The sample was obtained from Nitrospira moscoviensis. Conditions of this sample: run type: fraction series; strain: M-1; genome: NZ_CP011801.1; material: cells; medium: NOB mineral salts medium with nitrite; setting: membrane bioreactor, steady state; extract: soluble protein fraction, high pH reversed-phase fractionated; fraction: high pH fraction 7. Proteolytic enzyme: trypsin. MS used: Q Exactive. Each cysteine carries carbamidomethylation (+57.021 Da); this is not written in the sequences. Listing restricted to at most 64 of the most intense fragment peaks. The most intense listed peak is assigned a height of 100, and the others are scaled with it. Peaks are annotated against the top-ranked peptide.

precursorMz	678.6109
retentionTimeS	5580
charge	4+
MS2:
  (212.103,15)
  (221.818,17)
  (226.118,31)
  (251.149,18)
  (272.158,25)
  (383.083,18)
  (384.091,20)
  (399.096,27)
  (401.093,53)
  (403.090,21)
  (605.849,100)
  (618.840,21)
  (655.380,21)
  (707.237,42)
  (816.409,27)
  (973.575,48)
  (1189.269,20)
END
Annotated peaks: y8 (816.409); b2 +HL (251.149); b6 (655.380); b11^2 (605.849)
Assignment: HLGPIHLLLTDVVMPQMSGPEVAEK (weak, 60%)